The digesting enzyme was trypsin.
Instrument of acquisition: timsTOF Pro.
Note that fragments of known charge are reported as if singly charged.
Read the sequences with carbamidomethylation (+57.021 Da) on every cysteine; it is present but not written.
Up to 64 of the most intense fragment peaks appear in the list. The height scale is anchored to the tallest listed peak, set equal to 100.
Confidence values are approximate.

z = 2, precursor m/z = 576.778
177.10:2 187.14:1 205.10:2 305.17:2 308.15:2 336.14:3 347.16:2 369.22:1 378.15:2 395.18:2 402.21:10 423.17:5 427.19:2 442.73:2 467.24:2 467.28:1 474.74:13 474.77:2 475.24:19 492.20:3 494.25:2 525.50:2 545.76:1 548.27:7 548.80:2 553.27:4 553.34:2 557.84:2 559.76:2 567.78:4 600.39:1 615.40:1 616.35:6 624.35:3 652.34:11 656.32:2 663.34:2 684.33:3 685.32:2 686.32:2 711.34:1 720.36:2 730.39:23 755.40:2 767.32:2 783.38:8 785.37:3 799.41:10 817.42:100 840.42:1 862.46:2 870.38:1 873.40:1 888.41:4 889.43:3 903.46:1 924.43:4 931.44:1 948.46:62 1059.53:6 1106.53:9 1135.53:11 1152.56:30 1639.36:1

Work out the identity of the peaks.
{"402.21": "y3", "616.35": "y4", "730.39": "y5", "817.42": "y6", "948.46": "y7", "474.74": "y7^2+", "548.27": "y8^2+", "336.14": "b3", "423.17": "b4", "888.41": "b7", "494.25": "b8^2+", "799.41": "y6-H2O", "931.44": "y7-NH3", "177.10": "a2", "308.15": "a3", "395.18": "a4", "567.78": "precursor-H2O^2+", "1152.56": "precursor", "553.27": "internal SNK[hydroxyisobutyryl]H"}

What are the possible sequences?
1) GFMSNK[hydroxyisobutyryl]HVF | 90%